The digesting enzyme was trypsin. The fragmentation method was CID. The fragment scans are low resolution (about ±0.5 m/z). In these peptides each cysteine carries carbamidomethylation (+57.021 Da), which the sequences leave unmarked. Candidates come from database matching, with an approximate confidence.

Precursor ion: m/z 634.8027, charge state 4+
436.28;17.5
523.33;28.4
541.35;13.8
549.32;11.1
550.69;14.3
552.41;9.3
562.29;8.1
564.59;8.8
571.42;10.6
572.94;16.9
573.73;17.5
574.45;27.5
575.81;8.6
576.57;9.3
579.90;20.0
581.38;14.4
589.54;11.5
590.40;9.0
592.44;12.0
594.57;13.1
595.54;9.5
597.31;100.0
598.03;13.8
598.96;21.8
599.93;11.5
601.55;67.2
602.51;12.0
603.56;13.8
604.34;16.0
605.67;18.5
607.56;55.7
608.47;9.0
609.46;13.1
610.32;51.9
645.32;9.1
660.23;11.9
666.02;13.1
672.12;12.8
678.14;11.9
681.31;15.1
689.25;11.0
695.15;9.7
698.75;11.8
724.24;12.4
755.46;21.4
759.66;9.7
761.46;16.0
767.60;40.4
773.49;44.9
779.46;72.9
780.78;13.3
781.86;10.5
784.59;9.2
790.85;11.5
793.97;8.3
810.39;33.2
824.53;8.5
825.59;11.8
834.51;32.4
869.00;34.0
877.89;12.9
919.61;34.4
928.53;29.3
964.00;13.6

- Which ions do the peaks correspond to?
  - y_4+, 436.28
- y_5+, 523.33
- b_6+, 574.45
- b_12++, 598.03
- y_6+, 610.32
- b_7+, 645.32
- y_14++ or b_21+++, 672.12
- y_7+, 681.31
- b_8-H2O+, 755.46
- b_8+, 773.49
- y_24+++, 779.46
- b_19-H2O++, 919.61
- b_19++, 928.53
- b_20++, 964.00

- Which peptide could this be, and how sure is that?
  AETGNTAKPARPPSDSSSTASSSSSR
How sure: 99%

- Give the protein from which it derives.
  Neuron navigator 3 (Nav3, Q80TN7, Mus musculus), residues 1828 to 1853.

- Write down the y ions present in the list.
  y4, y5, y6, y7 and y24.

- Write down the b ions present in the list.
  b6, b7, b8, b12, b19 and b20.